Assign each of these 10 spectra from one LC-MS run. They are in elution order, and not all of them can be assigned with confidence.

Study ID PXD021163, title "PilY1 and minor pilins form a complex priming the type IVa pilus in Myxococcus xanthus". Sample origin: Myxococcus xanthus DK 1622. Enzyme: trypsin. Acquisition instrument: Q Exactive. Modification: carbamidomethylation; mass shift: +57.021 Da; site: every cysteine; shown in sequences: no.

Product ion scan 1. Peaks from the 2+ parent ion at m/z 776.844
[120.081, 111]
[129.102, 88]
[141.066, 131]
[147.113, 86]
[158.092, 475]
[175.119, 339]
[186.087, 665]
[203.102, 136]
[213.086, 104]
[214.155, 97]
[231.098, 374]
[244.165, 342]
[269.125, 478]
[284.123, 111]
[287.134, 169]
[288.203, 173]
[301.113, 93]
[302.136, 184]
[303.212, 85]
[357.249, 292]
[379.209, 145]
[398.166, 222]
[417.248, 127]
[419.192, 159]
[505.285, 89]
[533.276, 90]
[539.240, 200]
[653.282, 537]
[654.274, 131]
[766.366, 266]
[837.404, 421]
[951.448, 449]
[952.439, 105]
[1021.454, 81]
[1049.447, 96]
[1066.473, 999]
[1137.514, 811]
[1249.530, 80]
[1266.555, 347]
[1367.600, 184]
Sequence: NATEAN[Deamidated]NAINCGFR
ID confidence: 80%
Other possibilities: NATEANN[Deamidated]AINCGFR, probability 15%
Localization is not certain.
What each peak is for the first candidate: y9 = 1066.473, y10 = 1137.514, b2 = 186.087, y5 = 653.282, b3-18 = 269.125, a2 = 158.092, y8 = 951.448, y7 = 837.404, internal-TE = 231.098, y11 = 1266.555, y1 = 175.119, y6 = 766.366, b4-18 = 398.166, y4 = 539.240, internal-ATE = 302.136, y12 = 1367.600, b3 = 287.134, y3 = 379.209, internal-TE-28 = 203.102, internal-ATE-18 = 284.123, imm(F) = 120.081, internal-TE-18 = 213.086, y9-17 = 1049.447, internal-AN[Deamidated]N = 301.113, y11-17 = 1249.530

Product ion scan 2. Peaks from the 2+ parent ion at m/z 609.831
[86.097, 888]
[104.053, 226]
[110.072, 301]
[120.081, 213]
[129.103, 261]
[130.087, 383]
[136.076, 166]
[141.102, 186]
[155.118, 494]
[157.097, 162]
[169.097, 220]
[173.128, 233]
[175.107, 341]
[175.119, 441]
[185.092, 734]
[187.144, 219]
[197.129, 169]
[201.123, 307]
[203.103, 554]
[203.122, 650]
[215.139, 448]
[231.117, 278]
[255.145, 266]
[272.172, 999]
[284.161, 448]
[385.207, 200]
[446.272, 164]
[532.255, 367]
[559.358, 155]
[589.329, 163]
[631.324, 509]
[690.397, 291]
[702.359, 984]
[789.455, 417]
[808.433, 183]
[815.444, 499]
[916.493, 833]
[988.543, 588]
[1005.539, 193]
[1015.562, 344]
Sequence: TTVTLAVMEPR as its M+1 isotope
ID confidence: 99%
Other possibilities: none
What each peak is: y2 = 272.172, y6 = 702.359, imm(L/I) = 86.097, y8 = 916.493, b2-18 = 185.092, internal-VM-28 = 203.122, b2 = 203.103, y5 = 631.324, y7 = 815.444, b3-18 = 284.161, internal-TL = 215.139, y1 = 175.119, y4 = 532.255, y9 = 1015.562, a2 = 175.107, internal-TV = 201.123, internal-VM = 231.117, y2-17 = 255.145, internal-TV-28 = 173.128, imm(M) = 104.053, internal-TL-28 = 187.144, b4-18 = 385.207, internal-TL-18 = 197.129

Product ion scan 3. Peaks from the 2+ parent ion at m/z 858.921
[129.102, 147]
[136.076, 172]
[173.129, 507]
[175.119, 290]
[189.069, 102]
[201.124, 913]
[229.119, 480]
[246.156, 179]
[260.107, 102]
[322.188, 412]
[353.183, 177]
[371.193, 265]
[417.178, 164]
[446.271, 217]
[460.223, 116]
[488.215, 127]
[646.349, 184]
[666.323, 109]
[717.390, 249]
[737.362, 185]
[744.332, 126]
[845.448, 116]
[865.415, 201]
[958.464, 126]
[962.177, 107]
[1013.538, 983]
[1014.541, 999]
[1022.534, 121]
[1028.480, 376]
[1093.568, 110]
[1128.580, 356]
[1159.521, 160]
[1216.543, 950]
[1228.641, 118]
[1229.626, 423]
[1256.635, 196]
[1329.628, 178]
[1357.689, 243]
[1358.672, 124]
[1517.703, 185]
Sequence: DIMGATN[Deamidated]PAQAAEGTIR
ID confidence: 90%
Other possibilities: none
What each peak is: y10 13C = 1014.541, y10 = 1013.538, a2 = 201.124, b2 = 229.119, y12 = 1229.626, y11 = 1128.580, y1 = 175.119, y7 = 717.390, y14 = 1357.689, y4 = 446.271, y6 = 646.349, b4 = 417.178, b5 = 488.215, y8 = 845.448, a5 = 460.223, internal-MG = 189.069, internal-MGA = 260.107

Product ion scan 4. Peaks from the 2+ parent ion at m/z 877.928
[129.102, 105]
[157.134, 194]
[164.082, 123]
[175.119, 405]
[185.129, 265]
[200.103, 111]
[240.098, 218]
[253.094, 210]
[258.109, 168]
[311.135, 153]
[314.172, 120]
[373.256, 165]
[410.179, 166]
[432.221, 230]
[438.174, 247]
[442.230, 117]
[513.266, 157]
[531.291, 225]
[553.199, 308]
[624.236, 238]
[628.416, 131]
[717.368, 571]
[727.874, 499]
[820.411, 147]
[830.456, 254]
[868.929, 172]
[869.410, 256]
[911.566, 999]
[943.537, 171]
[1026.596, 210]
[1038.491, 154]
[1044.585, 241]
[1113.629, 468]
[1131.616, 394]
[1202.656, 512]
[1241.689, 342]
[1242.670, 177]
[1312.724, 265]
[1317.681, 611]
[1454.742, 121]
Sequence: N[Deamidated]GQHDASTLIWVQER
ID confidence: 99%
Other possibilities: none
What each peak is: y11 = 1317.681, y5 = 717.368, y10 = 1202.656, y12^2 = 727.874, y1 = 175.119, y9 = 1131.616, b5 = 553.199, p-17^2 = 869.410, y6 = 830.456, b4 = 438.174, y8 = 1044.585, b6 = 624.236, y3 = 432.221, y4 = 531.291, internal-QE-18 = 240.098, internal-HD = 253.094, p-18^2 = 868.929, y7 = 943.537, internal-QE = 258.109, a4 = 410.179, b10 = 1038.491, y14^2 = 820.411, y12 = 1454.742

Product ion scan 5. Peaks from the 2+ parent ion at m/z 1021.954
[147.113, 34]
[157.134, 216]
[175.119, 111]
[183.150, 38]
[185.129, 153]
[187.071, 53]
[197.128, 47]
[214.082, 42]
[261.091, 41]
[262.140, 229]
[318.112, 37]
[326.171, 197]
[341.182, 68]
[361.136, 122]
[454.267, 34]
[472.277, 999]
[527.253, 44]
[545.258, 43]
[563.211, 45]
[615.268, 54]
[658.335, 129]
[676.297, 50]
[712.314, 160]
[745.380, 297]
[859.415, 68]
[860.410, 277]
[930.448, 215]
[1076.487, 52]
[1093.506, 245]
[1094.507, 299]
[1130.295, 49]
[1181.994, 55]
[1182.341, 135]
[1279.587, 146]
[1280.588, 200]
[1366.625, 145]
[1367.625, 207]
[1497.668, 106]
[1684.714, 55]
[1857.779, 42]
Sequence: ALSSGEMSWYANSGEPLDK as its M+1 isotope
ID confidence: 70%
Other possibilities: ALSSGEMSWYAN[Deamidated]SGEPLDK, probability 5%
Deamidation and a 13C precursor both add about 1 Da.
What each peak is for the first candidate: y4 = 472.277, y10 13C = 1094.507, y7 = 745.380, y10 = 1093.506, y2 = 262.140, a2 = 157.134, y9 = 930.448, y12 13C = 1367.625, y11 13C = 1280.588, internal-PLD = 326.171, b2 = 185.129, y11 = 1279.587, y12 = 1366.625, y6 = 658.335, internal-SSGE = 361.136, y13 = 1497.668, b4-18 = 341.182, y8 = 859.415, internal-GE = 187.071, y10-17 = 1076.487, b7 = 676.297, b6-18 = 527.253, b6 = 545.258, y17 = 1857.779, internal-EM = 261.091, internal-GEM = 318.112, y1 = 147.113, y4-18 = 454.267

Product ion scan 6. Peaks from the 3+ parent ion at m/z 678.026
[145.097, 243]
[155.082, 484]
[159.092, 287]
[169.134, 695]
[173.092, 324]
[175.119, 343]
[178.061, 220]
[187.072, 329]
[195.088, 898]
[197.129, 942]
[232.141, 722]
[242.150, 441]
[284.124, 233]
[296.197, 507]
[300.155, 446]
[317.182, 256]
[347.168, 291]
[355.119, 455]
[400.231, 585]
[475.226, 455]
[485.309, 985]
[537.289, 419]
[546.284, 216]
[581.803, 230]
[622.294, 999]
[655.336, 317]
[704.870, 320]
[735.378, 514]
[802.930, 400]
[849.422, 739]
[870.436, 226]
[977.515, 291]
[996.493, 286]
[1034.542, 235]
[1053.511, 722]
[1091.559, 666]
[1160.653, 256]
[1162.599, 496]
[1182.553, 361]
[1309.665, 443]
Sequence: AN[Deamidated]LQPVVFAGGPTLEHPQR
ID confidence: 98%
Other possibilities: none
What each peak is: y10 = 1091.559, y3 = 400.231, internal-PVV = 296.197, y11 = 1162.599, b3 = 300.155, y12 = 1309.665, y4 = 537.289, y15^2 = 802.930, y1 = 175.119, b2 = 187.072, y13^2 = 704.870, y12^2 = 655.336, y8 = 977.515, y9 = 1034.542, y11^2 = 581.803, y10^2 = 546.284

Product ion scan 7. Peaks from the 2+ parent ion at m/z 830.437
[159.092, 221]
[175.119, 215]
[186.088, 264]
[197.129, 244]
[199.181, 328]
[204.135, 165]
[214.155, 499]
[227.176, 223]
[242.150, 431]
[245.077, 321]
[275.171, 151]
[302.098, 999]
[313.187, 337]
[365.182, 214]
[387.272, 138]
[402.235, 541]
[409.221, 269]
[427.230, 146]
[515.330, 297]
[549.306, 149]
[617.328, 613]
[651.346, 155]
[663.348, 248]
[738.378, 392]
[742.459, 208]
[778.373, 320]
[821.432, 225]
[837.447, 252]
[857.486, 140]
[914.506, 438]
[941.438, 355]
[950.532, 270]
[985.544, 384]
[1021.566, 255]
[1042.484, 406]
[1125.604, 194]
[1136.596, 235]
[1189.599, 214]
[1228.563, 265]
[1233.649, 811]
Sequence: QLANPN[Deamidated]ALVSGFTAAGK
ID confidence: 99%
Other possibilities: none
What each peak is: y13 = 1233.649, y13^2 = 617.328, a2 = 214.155, b2 = 242.150, y8 = 738.378, b3 = 313.187, y10 = 950.532, b4-18 = 409.221, internal-AN = 186.088, y11 = 1021.566, y9 = 837.447, y12 = 1136.596, p-18^2 = 821.432, y2 = 204.135, y7 = 651.346, y3 = 275.171, b4 = 427.230

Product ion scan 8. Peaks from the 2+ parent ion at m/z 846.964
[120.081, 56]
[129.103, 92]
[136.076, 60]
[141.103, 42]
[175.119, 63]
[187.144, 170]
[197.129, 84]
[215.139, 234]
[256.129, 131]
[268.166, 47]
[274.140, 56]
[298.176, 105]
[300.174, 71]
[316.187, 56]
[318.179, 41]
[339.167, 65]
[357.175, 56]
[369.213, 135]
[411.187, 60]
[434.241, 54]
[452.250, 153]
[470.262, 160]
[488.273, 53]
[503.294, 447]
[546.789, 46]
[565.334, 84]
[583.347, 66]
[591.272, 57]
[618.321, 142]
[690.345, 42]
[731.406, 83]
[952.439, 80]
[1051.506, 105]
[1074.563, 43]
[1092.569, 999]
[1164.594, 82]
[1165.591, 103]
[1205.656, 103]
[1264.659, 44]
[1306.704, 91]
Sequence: TLTATLPTYLN[Deamidated]ALSGR
ID confidence: 99%
Other possibilities: none
What each peak is: y10 = 1092.569, y5 = 503.294, b2 = 215.139, a2 = 187.144, b5-18 = 470.262, y6 = 618.321, b4-18 = 369.213, internal-TAT-18 = 256.129, b3-18 = 298.176, y11 = 1205.656, y12 = 1306.704, b2-18 = 197.129, y7 = 731.406, b6-18 = 583.347, y1 = 175.119, imm(Y) = 136.076, internal-TAT = 274.140, b3 = 316.187, b5 = 488.273, y10^2 = 546.789, y10-18 = 1074.563

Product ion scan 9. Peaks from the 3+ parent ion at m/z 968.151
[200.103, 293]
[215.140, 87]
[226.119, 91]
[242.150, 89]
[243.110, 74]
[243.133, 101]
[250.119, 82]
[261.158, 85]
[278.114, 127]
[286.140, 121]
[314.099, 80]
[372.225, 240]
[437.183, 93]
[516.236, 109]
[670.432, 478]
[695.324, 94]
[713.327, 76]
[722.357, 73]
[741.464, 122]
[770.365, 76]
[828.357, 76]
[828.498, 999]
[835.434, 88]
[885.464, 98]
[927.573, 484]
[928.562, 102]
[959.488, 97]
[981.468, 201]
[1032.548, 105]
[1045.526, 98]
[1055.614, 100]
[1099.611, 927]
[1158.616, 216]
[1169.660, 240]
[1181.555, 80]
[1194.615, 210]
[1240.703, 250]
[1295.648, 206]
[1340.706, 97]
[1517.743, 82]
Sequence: GFMTYLGDCPTYALAANQVSAPTALLR as its M+1 isotope
ID confidence: 90%
Other possibilities: none
What each peak is: y8 = 828.498, y9 = 927.573, y6 = 670.432, y12 = 1240.703, y11 = 1169.660, y7 = 741.464, internal-LGD = 286.140, y10 = 1055.614, b6-18 = 695.324, b4 = 437.183, b7 = 770.365, b6 = 713.327, internal-NQ = 243.110

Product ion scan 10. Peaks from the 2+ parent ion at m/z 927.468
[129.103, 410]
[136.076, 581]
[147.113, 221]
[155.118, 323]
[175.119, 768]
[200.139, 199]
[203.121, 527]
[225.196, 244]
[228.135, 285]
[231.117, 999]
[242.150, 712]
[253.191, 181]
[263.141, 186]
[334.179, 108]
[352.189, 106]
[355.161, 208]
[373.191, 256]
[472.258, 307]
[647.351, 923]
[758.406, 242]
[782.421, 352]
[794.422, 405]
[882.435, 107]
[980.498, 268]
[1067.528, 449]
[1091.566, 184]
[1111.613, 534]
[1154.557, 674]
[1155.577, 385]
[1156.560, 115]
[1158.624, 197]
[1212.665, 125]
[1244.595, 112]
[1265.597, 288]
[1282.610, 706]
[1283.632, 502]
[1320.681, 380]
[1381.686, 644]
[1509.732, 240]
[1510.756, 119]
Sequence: VMIQVQSSWFPFIDR as its M+1 isotope
ID confidence: 90%
Other possibilities: none
What each peak is: b2 = 231.117, y5 = 647.351, y1 = 175.119, internal-IQ = 242.150, y10 = 1282.610, y9 = 1154.557, y11 = 1381.686, a2 = 203.121, y8 = 1067.528, y6 = 794.422, b4 = 472.258, y10-17 = 1265.597, internal-QV = 228.135, y7 = 980.498, internal-MIQ = 373.191, y12 = 1509.732, internal-QV-28 = 200.139